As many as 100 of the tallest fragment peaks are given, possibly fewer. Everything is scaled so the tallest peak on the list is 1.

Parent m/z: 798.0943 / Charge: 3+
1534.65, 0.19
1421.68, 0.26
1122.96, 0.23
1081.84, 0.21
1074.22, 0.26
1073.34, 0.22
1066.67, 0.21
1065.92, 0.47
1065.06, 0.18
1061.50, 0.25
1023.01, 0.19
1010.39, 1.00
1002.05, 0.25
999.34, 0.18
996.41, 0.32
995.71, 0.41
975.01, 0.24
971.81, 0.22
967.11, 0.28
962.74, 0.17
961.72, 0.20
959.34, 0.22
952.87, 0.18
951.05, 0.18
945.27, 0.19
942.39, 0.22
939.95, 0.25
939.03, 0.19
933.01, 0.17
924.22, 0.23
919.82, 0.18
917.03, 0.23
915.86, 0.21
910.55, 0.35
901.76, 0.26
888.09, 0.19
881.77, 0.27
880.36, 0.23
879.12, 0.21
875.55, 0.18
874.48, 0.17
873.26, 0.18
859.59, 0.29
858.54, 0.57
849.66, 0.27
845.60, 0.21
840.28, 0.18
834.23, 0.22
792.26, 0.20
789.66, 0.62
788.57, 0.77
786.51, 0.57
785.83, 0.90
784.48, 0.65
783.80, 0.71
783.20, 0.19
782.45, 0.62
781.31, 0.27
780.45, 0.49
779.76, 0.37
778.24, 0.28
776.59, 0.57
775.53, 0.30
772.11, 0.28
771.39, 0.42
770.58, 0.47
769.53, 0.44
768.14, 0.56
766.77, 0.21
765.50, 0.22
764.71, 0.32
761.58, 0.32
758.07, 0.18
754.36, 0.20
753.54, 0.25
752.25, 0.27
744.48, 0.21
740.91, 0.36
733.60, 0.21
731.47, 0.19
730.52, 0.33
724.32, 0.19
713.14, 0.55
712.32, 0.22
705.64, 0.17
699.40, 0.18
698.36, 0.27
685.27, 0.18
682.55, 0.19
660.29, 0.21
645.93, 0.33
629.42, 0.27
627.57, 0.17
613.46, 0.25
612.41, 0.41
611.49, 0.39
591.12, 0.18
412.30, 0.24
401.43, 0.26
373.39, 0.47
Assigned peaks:
1010.39: b20++
858.54: y8+
768.14: b15++
373.39: y3+
775.53: b8+
859.59: y8+ isotope
401.43: y7++
1421.68: b14+
901.76: b18++
975.01: b19++
660.29: b7+
792.26: prec-H2O+++
724.32: y13++
1534.65: b15+
Putative peptide: VIATGFADLGFDVDIGPLFATPR
Assignment confidence: 90%
Also possible: nothing close
Molecular formula: C112H170N26O32; Theoretical neutral mass: 2391.2474 Da; Explained intensity: 17%; Bonds covered: 9 of 22; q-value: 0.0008; Order not shown by the fragments: V1-A7, L9-G10, F11-D14, P17-L18, T21-R23

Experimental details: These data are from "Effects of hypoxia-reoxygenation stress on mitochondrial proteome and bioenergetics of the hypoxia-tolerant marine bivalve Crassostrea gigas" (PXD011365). Derived from Magallana gigas. Protease for the digest: trypsin. Note that fragmentation was by CID. Fragment masses are of low resolution, good to about 0.5 m/z.